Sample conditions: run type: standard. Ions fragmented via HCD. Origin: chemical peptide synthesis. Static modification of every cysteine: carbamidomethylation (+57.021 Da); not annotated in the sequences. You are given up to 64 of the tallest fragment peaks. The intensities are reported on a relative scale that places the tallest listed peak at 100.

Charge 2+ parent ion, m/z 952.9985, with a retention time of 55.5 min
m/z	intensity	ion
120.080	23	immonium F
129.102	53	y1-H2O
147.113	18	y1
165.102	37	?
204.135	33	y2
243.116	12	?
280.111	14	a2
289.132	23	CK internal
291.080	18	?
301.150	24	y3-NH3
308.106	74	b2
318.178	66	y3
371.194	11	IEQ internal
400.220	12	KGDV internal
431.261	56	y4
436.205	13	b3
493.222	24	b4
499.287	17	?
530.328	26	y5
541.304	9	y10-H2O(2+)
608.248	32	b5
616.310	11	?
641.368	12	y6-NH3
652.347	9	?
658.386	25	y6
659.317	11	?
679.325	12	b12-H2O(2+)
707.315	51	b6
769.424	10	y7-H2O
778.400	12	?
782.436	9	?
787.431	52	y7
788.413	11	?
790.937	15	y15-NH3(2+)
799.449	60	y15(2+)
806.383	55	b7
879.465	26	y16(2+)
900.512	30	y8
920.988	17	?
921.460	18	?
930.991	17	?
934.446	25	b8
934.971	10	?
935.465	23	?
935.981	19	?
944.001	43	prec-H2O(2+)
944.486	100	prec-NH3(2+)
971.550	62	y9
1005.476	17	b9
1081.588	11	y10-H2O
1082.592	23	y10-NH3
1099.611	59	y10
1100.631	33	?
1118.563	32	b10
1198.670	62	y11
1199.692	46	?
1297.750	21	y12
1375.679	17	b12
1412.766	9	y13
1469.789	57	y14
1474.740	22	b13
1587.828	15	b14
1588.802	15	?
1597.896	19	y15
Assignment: FCKGDVVQAIEQVLNGK [very high, 99%]
PTMs: only the fixed ones; Calculated mass: 1903.9826 Da; Precursor mass error: -0.1 ppm; Intensity explained: 81%; Neutral mass: 1903.982 Da